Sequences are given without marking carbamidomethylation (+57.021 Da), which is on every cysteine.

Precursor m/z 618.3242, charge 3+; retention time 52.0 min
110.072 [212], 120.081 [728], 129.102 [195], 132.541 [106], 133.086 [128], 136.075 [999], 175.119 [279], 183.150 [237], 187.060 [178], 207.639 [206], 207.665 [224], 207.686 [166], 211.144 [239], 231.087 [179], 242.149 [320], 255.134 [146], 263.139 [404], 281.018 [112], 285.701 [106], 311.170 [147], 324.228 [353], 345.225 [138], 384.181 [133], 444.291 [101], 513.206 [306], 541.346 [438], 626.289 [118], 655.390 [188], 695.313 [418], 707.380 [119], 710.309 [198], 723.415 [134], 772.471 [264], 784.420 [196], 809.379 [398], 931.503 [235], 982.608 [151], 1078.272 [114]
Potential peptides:
* TDHQDLVIFENPVLGR - confident
Mods: none; Chemical formula: C82H129N23O26; Theoretical neutral mass: 1851.9479 Da; Precursor error: +1.5 ppm; Explained intensity: 33%; Bonds covered: 8 of 15; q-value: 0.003; Precursor neutral mass: 1851.951 Da; Residues whose order the peaks leave open: T1-L6, F9-E10, L14-G15
Fragment matches:
  120.08 imm. F
  541.35 y5+
  809.38 b7+
  175.12 y1+
  931.50 y8+
  110.07 imm. H
  710.31 b6+
  655.39 y6+
  311.17 int(NPV)
  345.23 y3+
  444.29 y4+

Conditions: Protease for the digest: trypsin. Acquisition details: instrument Q Exactive, fragmentation HCD.